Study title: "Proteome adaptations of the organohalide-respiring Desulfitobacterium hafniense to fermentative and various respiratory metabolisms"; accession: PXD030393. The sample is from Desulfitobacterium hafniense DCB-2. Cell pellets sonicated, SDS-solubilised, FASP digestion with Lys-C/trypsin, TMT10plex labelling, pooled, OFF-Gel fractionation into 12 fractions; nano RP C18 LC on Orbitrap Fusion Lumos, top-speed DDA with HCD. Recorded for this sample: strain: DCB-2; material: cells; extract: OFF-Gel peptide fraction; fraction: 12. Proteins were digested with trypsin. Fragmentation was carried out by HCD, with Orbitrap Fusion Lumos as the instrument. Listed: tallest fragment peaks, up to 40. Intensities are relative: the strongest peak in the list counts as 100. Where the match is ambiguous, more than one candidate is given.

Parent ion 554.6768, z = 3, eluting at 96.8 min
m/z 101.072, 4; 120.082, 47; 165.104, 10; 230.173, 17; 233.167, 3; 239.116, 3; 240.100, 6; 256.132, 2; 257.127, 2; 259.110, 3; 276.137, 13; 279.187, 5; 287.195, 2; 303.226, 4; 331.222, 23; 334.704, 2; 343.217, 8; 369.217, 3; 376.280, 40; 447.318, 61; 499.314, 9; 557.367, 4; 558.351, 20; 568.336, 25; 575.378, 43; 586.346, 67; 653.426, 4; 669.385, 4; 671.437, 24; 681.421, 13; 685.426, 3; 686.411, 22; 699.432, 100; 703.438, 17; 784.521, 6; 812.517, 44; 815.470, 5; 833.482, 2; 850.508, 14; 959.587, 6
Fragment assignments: 101.072 imm Q; 120.082 imm F; 230.173 intact tag; 256.132 internal PAS; 257.127 internal QQ; 276.137 internal FQ; 303.226 a1; 331.222 b1; 369.217 internal PASL; 376.280 y1; 447.318 y2; 499.314 b3; 557.367 y3-H2O; 558.351 y3-NH3; 568.336 b4-H2O; 575.378 y3; 586.346 b4; 671.437 a5; 681.421 b5-H2O; 685.426 y4-H2O; 686.411 y4-NH3; 699.432 b5; 703.438 y4; 784.521 a6; 812.517 b6; 833.482 y5-NH3; 850.508 y5; 959.587 b7
Peptide matches:
1) [TMT6plex]-TPASLIFQQAK[TMT6plex] (0.99)
Molecular formula: C71[13C]8H130N16[15N]2O20; Monoisotopic mass: 1660.9918 Da; Matched intensity: 92%; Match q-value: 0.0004; From protein: Extracellular ligand-binding receptor (Dhaf_4926, B8G0I4); Neutral mass: 1661.009 Da; Specificity: one end was not made by the enzyme; Order taken from the database: P2-A3